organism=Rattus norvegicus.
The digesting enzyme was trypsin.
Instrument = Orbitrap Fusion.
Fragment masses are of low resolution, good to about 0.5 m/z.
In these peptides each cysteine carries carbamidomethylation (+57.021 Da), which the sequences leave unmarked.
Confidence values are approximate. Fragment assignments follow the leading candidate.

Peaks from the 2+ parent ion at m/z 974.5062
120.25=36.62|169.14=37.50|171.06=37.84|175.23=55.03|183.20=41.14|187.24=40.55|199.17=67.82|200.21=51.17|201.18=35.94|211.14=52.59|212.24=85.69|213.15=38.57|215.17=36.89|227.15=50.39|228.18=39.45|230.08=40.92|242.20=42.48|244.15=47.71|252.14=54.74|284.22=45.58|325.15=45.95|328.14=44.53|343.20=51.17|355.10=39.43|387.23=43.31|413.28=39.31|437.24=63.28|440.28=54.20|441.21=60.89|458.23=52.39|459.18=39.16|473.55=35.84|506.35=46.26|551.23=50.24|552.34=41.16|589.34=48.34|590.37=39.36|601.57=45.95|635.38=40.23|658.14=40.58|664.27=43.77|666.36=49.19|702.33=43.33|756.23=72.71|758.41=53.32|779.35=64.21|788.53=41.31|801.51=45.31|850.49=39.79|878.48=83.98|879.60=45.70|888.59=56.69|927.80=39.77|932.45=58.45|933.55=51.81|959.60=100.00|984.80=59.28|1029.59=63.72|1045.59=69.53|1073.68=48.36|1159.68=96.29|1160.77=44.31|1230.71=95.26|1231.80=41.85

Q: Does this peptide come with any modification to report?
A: No, nothing to report.

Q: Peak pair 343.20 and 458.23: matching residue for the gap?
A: The two peaks differ by 115.03; this matches aspartate (D), residue mass 115.03.

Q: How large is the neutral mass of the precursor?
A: 1946.998 Da, which is the difference m/z − 1.00728 multiplied by 2.

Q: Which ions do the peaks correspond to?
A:
175.23: y1 +R
387.23: y3 +VL
801.51: y7
888.59: y8 +S
959.60: y9 +A
1159.68: y11 +SI
1230.71: y12 +A
343.20: b3 +QVD
458.23: b4 +D
211.14: b2-17
325.15: b3-18
441.21: b4-17
120.25: imm(F)
1160.77: y11 isotope
1231.80: y12 isotope

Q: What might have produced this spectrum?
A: QVDDFLASIASPSTEVLR
How sure: high

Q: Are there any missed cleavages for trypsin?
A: There are none.